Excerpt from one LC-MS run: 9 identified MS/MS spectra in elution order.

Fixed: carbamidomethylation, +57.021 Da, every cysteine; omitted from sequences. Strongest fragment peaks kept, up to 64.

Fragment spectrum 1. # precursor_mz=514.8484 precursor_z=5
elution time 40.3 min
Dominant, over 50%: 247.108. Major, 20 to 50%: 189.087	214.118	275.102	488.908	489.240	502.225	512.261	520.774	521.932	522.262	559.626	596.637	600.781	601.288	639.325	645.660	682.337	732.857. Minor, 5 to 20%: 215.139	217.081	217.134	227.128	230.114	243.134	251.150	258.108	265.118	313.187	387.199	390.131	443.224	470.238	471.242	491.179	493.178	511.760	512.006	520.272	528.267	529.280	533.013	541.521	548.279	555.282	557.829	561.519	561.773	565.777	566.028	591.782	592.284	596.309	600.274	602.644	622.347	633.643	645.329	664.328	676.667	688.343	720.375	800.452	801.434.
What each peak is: 265.118 = a2 | 275.102 = b2-H2O | 390.131 = b3-H2O | 443.224 = y11^3 | 470.238 = y4 | 488.908 = y12^3 | 489.240 = y12^3 iso1 | 491.179 = b4-H2O | 521.932 = y13^3 | 522.262 = y13^3 iso1 | 559.626 = y14^3 | 645.329 = y16^3 | 645.660 = y16^3 iso1 | 664.328 = y11^2 | 720.375 = y6 | 732.857 = y12^2
Peptide call: EYDTQEQLVHHINNEHIHGEK 90%
PTMs: none
Precursor neutral mass: 2569.206 Da

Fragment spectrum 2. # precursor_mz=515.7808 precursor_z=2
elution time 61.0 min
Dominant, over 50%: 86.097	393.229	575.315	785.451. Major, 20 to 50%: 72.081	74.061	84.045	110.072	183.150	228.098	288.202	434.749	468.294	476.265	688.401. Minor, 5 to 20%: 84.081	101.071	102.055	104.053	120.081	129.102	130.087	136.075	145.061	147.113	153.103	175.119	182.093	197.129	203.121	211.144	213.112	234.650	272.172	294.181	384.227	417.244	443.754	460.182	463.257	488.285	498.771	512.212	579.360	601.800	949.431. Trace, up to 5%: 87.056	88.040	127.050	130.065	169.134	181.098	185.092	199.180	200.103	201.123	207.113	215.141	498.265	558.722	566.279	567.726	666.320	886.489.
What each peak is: 74.061 = imm(T) | 84.045 = imm(E-H2O) | 86.097 = imm(L/I) | 102.055 = imm(E) | 145.061 = b1 | 175.119 = y1 | 183.150 = internal PL-CO | 201.123 = internal LS | 211.144 = internal PL | 228.098 = b2-H2O | 288.202 = y2 | 384.227 = y7-H2O^2 | 393.229 = y7^2 | 417.244 = y3 | 434.749 = y8-H2O^2 | 443.754 = y8^2 | 488.285 = y4 | 575.315 = y5 | 688.401 = y6 | 785.451 = y7 | 886.489 = y8
Peptide call: [Carbamyl]-TTPLSAEIR 99%
PTMs: carbamylation on the N-terminus
Precursor neutral mass: 1029.547 Da

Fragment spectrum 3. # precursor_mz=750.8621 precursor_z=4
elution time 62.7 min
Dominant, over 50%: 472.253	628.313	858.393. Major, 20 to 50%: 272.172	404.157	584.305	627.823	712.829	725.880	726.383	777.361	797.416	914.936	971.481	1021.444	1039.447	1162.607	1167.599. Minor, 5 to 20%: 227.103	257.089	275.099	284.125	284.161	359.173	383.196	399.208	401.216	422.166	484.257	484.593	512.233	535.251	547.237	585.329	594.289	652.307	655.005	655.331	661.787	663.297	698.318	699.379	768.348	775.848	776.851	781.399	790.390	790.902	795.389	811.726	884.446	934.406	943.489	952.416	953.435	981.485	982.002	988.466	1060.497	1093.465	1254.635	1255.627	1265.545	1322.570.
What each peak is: 284.125 = internal PEG | 284.161 = internal PVS | 383.196 = internal PEGV | 399.208 = y7^2 | 484.257 = y14^3 | 484.593 = y14^3 iso1 | 512.233 = internal PEGVE | 584.305 = y11^2 | 627.823 = y12^2 | 661.787 = b13^2 | 725.880 = y14^2 | 726.383 = y14^2 iso1 | 775.848 = b15^2 | 781.399 = y15-H2O^2 | 797.416 = y7 | 884.446 = y8 | 934.406 = b9-H2O | 952.416 = b9 | 971.481 = y9 | 981.485 = y19^2 | 1021.444 = b10-H2O | 1039.447 = b10 | 1167.599 = y11 | 1254.635 = y12 | 1255.627 = y12 iso1 | 1265.545 = b12 | 1322.570 = b13
Peptide call: SLGYHGSSYSPEGVEPVSPVSSPSLTHDK 90%
PTMs: none
Precursor neutral mass: 2999.419 Da

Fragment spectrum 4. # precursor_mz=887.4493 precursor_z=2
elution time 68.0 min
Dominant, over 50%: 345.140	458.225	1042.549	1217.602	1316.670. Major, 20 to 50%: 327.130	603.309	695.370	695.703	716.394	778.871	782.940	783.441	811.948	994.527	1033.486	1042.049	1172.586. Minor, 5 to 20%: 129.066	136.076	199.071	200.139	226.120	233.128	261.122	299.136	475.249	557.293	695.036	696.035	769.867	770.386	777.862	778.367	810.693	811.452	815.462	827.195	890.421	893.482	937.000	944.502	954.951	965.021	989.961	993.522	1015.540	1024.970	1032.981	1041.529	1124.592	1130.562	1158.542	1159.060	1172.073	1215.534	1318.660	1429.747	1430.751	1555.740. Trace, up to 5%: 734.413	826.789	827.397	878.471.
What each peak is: 199.071 = b2-H2O | 200.139 = y2-H2O | 327.130 = b3-H2O | 345.140 = b3 | 458.225 = b4 | 475.249 = y4 | 557.293 = b5 | 603.309 = y5 | 716.394 = y6 | 815.462 = y7 | 944.502 = y8 | 1015.540 = y9 | 1130.562 = y10 | 1217.602 = y11 | 1316.670 = y12 | 1429.747 = y13 | 1430.751 = y13 iso1
Peptide call: DTQIVSDAEVIQEQAK 99%
PTMs: none
Precursor neutral mass: 1772.884 Da

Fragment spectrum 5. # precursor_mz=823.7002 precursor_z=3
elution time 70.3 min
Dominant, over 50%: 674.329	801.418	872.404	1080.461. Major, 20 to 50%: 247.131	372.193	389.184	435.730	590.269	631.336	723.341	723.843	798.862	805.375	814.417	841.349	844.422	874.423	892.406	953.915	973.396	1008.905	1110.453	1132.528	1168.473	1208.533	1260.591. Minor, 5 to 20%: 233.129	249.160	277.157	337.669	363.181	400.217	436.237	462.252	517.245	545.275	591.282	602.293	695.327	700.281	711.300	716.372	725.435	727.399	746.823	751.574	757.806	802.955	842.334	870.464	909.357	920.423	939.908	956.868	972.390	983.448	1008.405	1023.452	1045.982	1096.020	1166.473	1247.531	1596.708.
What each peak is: 337.669 = y6^2 | 363.181 = y3 | 389.184 = internal PYQ | 462.252 = y4 | 517.245 = internal PYQQ | 590.269 = b5 | 674.329 = y6 | 723.341 = b13^2 | 723.843 = b13^2 iso1 | 798.862 = y14^2 | 805.375 = y7 | 872.404 = b8 | 892.406 = y8 | 939.908 = y17^2 | 1023.452 = y9 | 1080.461 = y10 | 1110.453 = b20-NH3^2 | 1132.528 = b10 | 1208.533 = y11 | 1260.591 = b11 | 1596.708 = y14
Peptide call: RNSMTPNAPYQQGMSMPDVMGR picked at isotope +1 90%
PTMs: none
Precursor neutral mass: 2468.079 Da (M+1 peak)

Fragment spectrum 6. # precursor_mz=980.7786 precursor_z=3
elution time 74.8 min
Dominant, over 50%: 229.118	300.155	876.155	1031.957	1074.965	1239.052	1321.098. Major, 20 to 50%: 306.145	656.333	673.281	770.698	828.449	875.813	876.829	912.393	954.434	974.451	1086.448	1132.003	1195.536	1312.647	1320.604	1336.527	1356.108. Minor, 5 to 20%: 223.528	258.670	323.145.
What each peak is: 229.118 = b2 | 300.155 = b3 | 912.393 = y7 | 974.451 = p-H2O^3 | 1074.965 = y18^2 | 1086.448 = y9 | 1195.536 = y20^2 | 1239.052 = y21^2 | 1356.108 = y23^2
Peptide call: DLAYSQLSPQYHSLSYSSSPEYTCR picked at isotope +1 90%
PTMs: only the fixed ones
Precursor neutral mass: 2939.314 Da (M+1 peak)

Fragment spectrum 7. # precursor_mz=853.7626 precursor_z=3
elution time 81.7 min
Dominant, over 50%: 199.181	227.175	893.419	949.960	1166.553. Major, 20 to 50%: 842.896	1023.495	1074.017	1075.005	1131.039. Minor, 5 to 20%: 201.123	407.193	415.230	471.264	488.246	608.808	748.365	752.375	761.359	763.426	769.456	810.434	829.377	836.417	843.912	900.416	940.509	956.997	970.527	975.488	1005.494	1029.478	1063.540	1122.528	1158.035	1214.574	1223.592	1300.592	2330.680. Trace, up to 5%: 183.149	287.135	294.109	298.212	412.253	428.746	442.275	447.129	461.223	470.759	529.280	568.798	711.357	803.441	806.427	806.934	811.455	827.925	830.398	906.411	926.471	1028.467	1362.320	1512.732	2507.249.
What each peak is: 199.181 = a2 | 227.175 = b2 | 287.135 = y2-NH3 | 298.212 = b3 | 412.253 = b4 | 488.246 = y8^2 | 761.359 = y13^2 | 803.441 = y6 | 842.896 = y14^2 | 893.419 = y15^2 | 949.960 = y16^2 | 975.488 = y8 | 1023.495 = y17^2 | 1074.017 = y18^2 | 1122.528 = y19-NH3^2 | 1131.039 = y19^2 | 1158.035 = y20-NH3^2 | 1166.553 = y20^2 | 1214.574 = y21-NH3^2
Peptide call: ILANTFITYTTQTDGDTRELER picked at isotope +1 90%
PTMs: none
Precursor neutral mass: 2558.266 Da (M+1 peak)

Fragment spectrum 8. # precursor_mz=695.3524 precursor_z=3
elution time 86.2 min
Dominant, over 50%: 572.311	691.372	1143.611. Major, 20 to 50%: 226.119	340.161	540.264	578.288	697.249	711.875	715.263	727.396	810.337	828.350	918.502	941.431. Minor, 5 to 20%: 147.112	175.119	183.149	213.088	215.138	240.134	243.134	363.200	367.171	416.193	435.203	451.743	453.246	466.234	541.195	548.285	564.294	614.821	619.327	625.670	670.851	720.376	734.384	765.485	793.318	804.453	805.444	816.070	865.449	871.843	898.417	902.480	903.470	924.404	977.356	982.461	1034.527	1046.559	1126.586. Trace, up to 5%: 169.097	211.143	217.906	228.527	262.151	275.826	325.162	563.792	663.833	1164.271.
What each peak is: 175.119 = y1 | 183.149 = internal LP-CO | 211.143 = internal LP | 226.119 = internal PQ | 262.151 = y2 | 340.161 = internal PQN | 363.200 = y3 | 453.246 = internal LPQN | 541.195 = b5 | 563.792 = y10-NH3^2 | 564.294 = y10-NH3^2 iso1 | 572.311 = y10^2 | 578.288 = y5 | 691.372 = y6 | 697.249 = b7-H2O | 715.263 = b7 | 804.453 = y7 | 810.337 = b8-H2O | 828.350 = b8 | 865.449 = y16^2 | 918.502 = y8 | 941.431 = b9 | 1046.559 = y9 | 1126.586 = y10-NH3 | 1143.611 = y10
Peptide call: [Carbamyl]-HSSDASSLLPQNILSQTSR 99%
PTMs: carbamylation on the N-terminus
Precursor neutral mass: 2083.035 Da

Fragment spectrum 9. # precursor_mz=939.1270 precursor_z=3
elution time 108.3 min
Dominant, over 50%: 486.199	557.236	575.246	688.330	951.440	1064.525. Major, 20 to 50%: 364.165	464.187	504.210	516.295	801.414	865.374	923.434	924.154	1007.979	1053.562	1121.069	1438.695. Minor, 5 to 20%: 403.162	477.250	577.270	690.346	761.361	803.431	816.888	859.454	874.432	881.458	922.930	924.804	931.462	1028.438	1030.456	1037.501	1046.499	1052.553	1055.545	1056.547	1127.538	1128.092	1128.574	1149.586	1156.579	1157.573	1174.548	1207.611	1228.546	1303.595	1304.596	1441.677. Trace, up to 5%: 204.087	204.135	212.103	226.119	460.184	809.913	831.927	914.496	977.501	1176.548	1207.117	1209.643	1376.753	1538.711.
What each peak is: 204.135 = y2 | 364.165 = y3 | 403.162 = b3 | 477.250 = y4 | 486.199 = b4-H2O | 504.210 = b4 | 557.236 = b5-H2O | 575.246 = b5 | 688.330 = b6 | 801.414 = b7 | 816.888 = y14^2 | 865.374 = y7 | 914.496 = b8 | 922.930 = y16^2 | 923.434 = y16^2 iso1 | 951.440 = y17^2 | 1007.979 = y18^2 | 1028.438 = y8 | 1064.525 = y19^2 | 1121.069 = y20^2 | 1156.579 = y21^2 | 1207.117 = y22^2 | 1207.611 = y22^2 iso1 | 1228.546 = y10 | 1438.695 = y12
Peptide call: [Gln->pyro-Glu]-QYQTAIIIGPDGHPLTVYPCMICGK 99%
PTMs: cyclisation to pyroglutamate on the N-terminus
Precursor neutral mass: 2814.359 Da

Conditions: This sample is of Homo sapiens origin. Experimental condition: strain: U2OS; extract: His10-SUMO-2 conjugate purification (denaturing). Cleaved with trypsin. Note that fragmentation was by HCD.